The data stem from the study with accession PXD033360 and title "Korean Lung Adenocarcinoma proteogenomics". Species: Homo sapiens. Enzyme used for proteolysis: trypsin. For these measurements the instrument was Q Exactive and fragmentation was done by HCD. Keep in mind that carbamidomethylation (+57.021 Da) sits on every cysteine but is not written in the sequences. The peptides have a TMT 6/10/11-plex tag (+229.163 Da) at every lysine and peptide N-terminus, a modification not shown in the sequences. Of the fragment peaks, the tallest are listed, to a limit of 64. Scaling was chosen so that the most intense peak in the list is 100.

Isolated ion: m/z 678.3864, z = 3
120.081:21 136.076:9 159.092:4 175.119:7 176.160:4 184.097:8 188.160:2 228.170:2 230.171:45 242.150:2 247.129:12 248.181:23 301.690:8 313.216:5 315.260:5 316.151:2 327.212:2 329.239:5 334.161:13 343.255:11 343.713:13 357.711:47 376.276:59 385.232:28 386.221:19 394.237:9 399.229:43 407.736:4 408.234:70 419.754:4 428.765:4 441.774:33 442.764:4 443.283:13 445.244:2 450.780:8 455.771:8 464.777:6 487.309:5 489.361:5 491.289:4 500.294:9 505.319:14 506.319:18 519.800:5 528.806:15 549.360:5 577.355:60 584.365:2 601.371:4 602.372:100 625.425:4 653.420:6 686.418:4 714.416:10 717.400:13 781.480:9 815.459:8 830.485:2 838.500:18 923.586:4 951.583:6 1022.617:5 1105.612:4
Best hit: LYAHTIAGFLDPEK [confident, 99%]
Molecular formula: C90[13C]8H151N19[15N]2O25 | Calculated monoisotopic mass: 2032.1399 Da | Explained intensity: 67% | From protein: RNA polymerase II subunit A C-terminal domain phosphatase (CTDP1, Q9Y5B0) | Location: 251-264 | Species: Homo sapiens
Ion assignments: 120.08 F immonium; 136.08 Y immonium; 230.17 cleaved tag; 242.15 IAG internal; 301.69 y3++; 315.26 a1; 343.26 b1; 357.71 b4++; 376.28 y1; 399.23 b5-H2O++; 408.23 b5++; 455.77 b6-H2O++; 464.78 b6++; 487.31 y2-H2O; 491.29 b7-H2O++; 500.29 b7++; 505.32 y2; 506.32 b2; 519.80 b8-H2O++; 528.81 b8++; 549.36 a3; 577.36 b3; 584.37 y3-H2O; 602.37 y3; 686.42 a4; 714.42 b4; 717.40 y4; 815.46 b5; 830.49 y5; 1105.61 y8